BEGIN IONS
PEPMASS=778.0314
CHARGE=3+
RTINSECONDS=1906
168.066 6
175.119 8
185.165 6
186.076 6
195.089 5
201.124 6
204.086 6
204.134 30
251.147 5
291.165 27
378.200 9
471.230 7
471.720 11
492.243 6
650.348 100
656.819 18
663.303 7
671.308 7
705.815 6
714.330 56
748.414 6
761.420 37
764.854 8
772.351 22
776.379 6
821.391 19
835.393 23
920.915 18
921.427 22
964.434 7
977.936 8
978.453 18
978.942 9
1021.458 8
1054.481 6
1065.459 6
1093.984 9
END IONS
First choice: RNAEAERDELQDEIGNNSSGK
Conf.: 99%
Modified residues: none
Explained intensity: 48%
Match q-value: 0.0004
Order not shown by the fragments: R1-E4, A5-E6, R7-D8, E9-Q11, G15-N16, G20-K21
Fragment assignments:
204.13 → y2
291.17 → y3
378.20 → y4
471.23 → b4
471.72 → b8(2+)
492.24 → y5
656.82 → b11(2+)
663.30 → y7
671.31 → b6
705.82 → b12-NH3(2+)
714.33 → b12(2+)
772.35 → precursor-NH3(3+)
776.38 → y8
835.39 → b14(2+)
920.92 → b16(2+)
977.94 → b17(2+)
1021.46 → b18(2+)

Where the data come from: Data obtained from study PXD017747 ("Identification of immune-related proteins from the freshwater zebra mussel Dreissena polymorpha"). Sampled organism(s): Dreissena polymorpha. The proteins were cleaved with trypsin. Instrument for these spectra: Q Exactive HF.